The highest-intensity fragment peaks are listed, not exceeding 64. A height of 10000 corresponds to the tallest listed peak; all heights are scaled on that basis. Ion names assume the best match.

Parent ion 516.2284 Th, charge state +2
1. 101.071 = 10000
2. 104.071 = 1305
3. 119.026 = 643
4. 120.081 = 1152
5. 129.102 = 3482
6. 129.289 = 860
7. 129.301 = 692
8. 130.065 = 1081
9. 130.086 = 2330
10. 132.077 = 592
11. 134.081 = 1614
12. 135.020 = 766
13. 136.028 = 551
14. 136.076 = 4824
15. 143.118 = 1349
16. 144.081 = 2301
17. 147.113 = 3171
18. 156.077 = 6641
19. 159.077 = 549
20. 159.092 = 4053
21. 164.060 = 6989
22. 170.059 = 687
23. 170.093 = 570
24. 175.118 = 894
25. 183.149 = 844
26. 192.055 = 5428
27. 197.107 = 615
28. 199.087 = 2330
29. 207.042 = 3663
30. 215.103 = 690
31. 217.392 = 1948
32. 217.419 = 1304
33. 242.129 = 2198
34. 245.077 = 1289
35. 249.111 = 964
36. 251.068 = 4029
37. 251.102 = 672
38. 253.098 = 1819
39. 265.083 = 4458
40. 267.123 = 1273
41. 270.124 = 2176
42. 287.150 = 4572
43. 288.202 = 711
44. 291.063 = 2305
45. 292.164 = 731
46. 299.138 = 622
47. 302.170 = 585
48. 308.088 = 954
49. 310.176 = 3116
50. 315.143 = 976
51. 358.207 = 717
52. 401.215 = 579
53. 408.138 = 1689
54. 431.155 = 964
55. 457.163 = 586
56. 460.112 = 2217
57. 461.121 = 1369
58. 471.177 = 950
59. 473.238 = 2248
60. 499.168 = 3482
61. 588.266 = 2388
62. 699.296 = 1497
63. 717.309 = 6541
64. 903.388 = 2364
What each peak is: 147.113 y1, 310.176 y2, 473.238 y3, 588.266 y4, 717.309 y5, 903.388 y6, 315.143 b2, 129.102 y1-H2O, 130.086 y1-NH3, 292.164 y2-H2O, 699.296 y5-H2O, 101.071 a1, 287.150 a2, 408.138 internal EDY, 431.155 internal WED, 136.076 imm(Y), 159.092 imm(W)
Ranking:
1. [Carbamidomethyl]-AWEDYYK, 85%
Mods: carbamidomethylation on the N-terminus
Monoisotopic mass: 1030.4396 Da
Share of listed intensity explained: 41%
From protein: Far upstream element-binding protein 3 (FUBP3, Q96I24)
Protein's organism: Homo sapiens
Order not fixed by the main ion series: none

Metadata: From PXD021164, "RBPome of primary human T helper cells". The sample material stems from Homo sapiens. The study maps RNA-binding proteins (the RBPome) of primary T helper cells by UV crosslinking followed by oligo-dT RNA interactome capture and orthogonal organic phase separation. This human RNA interactome capture subset compares UV-crosslinked with non-crosslinked CD4+ T cell blasts cultured under TH0 conditions from separate donors, plus one induced regulatory T cell sample. Recorded for this sample: material: CD4+ T helper cells (TH0 culture); treatment: UV crosslinking; extract: oligo-dT RNA interactome capture eluate, RNase treated. The sample was digested using trypsin. Precursors were fragmented using HCD; instrument: Q Exactive HF.